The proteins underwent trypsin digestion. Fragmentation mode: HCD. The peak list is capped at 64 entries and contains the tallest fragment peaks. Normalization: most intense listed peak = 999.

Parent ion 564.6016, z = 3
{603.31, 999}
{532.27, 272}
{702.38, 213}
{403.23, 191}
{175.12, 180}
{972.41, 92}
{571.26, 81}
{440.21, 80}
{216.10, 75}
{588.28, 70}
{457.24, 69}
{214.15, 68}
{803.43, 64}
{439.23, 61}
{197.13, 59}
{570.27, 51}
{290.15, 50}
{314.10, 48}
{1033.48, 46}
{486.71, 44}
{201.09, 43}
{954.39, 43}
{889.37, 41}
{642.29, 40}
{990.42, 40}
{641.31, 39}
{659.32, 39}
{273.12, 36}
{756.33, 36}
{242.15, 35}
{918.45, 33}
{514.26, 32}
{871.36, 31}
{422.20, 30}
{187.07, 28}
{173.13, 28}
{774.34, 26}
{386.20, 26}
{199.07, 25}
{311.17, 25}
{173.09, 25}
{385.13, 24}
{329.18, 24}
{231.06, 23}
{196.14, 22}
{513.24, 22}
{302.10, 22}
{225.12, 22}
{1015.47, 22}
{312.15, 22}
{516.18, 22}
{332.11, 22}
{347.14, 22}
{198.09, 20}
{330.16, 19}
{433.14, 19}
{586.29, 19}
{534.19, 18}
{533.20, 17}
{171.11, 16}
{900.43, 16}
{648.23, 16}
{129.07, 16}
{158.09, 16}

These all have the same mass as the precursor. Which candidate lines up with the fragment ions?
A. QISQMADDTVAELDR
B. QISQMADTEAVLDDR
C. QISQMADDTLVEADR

Option A.

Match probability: 0.99
Peak identities:
ion	m/z
y(1)-NH3	158.09
internal VA	171.11
internal AE-CO	173.09
y(1)	175.12
internal AD	187.07
internal SQ-H2O	198.09
internal AE	201.09
a(2)	214.15
internal SQ	216.10
b(2)-NH3	225.12
internal DD	231.06
b(2)	242.15
y(2)-NH3	273.12
y(2)	290.15
internal ADD	302.10
b(3)-H2O	311.17
b(3)-NH3	312.15
internal DDT-H2O	314.10
b(3)	329.18
internal DDT	332.11
internal SQM	347.14
y(3)-NH3	386.20
y(3)	403.23
internal MADD	433.14
b(4)-H2O	439.23
b(4)-NH3	440.21
b(4)	457.24
y(4)-H2O	514.26
y(4)	532.27
b(5)-H2O	570.27
b(5)-NH3	571.26
y(5)-NH3	586.29
b(5)	588.28
y(5)	603.31
b(6)-H2O	641.31
b(6)-NH3	642.29
b(6)	659.32
y(6)	702.38
b(7)-H2O	756.33
b(7)	774.34
y(7)	803.43
b(8)-H2O	871.36
b(8)	889.37
y(8)-H2O	900.43
y(8)	918.45
b(9)-H2O	972.41
b(9)	990.42
y(9)-H2O	1015.47
y(9)	1033.48